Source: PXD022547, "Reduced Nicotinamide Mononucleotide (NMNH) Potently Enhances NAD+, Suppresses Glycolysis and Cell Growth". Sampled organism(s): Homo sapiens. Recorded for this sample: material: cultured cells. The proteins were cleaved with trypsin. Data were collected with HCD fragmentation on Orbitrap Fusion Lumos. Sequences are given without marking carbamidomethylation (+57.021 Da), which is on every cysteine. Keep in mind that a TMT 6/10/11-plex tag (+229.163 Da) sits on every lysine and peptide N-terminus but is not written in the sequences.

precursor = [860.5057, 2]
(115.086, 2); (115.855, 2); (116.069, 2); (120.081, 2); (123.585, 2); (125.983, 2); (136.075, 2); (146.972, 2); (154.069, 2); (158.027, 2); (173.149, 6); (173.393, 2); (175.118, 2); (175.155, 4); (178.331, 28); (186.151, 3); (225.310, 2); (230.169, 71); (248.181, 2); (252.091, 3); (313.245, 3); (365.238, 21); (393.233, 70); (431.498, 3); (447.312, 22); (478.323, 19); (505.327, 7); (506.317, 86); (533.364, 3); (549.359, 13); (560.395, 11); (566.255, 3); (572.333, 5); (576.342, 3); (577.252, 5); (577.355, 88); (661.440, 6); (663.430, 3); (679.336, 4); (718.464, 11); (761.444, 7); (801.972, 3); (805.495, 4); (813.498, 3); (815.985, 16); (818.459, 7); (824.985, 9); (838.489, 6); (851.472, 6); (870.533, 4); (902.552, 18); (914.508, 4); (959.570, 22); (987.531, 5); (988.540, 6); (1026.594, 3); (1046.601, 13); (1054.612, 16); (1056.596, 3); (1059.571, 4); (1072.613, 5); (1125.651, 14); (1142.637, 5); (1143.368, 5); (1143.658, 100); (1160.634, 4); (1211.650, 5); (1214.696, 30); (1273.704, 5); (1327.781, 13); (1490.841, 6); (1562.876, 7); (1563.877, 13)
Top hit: YLAPSGPSGTLKA
Probability correct: 0.99
Alternatives: none found
PTMs: only the fixed ones | Theoretical neutral mass: 1718.9973 Da | Precursor error: -0.2 ppm | Explained intensity: 76% | Backbone bonds with an ion: 12 of 12 | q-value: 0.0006 | Protein match: Fascin (FSCN1, Q16658) | Location: 230-242 | Organism: Homo sapiens | Peptide ends: one end was not made by the enzyme
Labelled peaks: imm. Y at 136.075, cleaved tag at 230.169, a1 at 365.238, b1 at 393.233, y2 at 447.312, a2 at 478.323, b2 at 506.317, a3 at 549.359, y3 at 560.395, y10++ at 572.333, b3 at 577.355, y4 at 661.440, y5 at 718.464, b5 at 761.444, y6 at 805.495, internal-PSGTLK at 813.498, b12++ at 815.985, b6 at 818.459, y7 at 902.552, y8 at 959.570, y9 at 1046.601, b9 at 1059.571, y10-H2O at 1125.651, y10 at 1143.658, y11 at 1214.696, b11 at 1273.704, y12 at 1327.781